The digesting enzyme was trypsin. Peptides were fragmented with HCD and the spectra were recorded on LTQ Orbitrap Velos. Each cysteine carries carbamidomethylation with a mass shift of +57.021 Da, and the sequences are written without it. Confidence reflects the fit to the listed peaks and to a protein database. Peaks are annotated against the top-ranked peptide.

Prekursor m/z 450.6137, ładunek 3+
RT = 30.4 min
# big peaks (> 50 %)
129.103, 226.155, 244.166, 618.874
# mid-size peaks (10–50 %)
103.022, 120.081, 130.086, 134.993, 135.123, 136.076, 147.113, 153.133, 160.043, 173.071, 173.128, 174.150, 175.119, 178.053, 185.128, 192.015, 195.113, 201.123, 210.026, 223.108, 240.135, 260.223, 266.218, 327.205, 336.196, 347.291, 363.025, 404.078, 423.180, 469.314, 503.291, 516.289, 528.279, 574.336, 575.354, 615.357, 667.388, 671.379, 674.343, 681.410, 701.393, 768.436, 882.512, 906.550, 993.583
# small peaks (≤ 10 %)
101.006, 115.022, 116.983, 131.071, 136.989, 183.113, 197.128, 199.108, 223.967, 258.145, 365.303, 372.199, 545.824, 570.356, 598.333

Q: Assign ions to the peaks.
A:
y1 147.113
y2 244.166
y4 469.314
y5 570.356
y10++ 575.354
y11++ 618.874
b2 201.123
b6 681.410
y1-H2O 129.103
y1-NH3 130.086
y2-H2O 226.155
b2-H2O 183.113
a2 173.128
int(TPK) 327.205
int(SQR) 372.199

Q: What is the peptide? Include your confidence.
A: LSQRPVVTPKPK - very high

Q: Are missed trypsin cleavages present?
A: No missed sites.

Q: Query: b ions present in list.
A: b2 and b6.

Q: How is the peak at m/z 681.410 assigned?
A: That's b6 at m/z 681.410, in other words the first 6 residues (LSQRPV), charge 1+.